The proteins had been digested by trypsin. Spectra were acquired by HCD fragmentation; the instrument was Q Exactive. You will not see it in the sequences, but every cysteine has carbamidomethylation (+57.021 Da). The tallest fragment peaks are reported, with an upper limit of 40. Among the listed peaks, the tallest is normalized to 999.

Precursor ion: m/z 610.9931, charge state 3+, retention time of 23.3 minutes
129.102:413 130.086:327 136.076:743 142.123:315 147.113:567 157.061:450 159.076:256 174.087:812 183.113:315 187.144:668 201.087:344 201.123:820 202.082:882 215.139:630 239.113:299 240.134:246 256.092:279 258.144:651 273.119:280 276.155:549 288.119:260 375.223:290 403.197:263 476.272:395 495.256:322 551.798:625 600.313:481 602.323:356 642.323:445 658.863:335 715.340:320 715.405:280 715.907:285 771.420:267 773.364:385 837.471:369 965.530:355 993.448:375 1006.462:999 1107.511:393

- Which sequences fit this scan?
  #1 NSAEILTHQTFLTVEK (99%)

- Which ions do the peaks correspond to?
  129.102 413 y1-H2O
130.086 327 y1-NH3
136.076 743 ?
142.123 315 ?
147.113 567 y1
157.061 450 ?
159.076 256 internal SA
174.087 812 a2
183.113 315 internal TV-H2O
187.144 668 internal LT-CO
201.087 344 internal AE
201.123 820 internal TV
202.082 882 b2
215.139 630 internal LT
239.113 299 internal TH
240.134 246 ?
256.092 279 b3-NH3
258.144 651 y2-H2O
273.119 280 b3
276.155 549 y2
288.119 260 internal SAE
375.223 290 y3
403.197 263 ?
476.272 395 y4
495.256 322 ?
551.798 625 y9^2
600.313 481 ?
602.323 356 y10^2
642.323 445 ?
658.863 335 y11^2
715.340 320 ?
715.405 280 y12^2
715.907 285 y12^2 M+1
771.420 267 y13-NH3^2
773.364 385 ?
837.471 369 y7
965.530 355 y8
993.448 375 ?
1006.462 999 ?
1107.511 393 ?

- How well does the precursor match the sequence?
  The theoretical value, m/z 610.9914, yields a relative error of +2.8 ppm.

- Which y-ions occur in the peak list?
  y1, y2, y3, y4, y7, y8, y9, y10, y11 and y12.

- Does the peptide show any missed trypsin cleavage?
  There are none.

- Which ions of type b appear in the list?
  b2 and b3.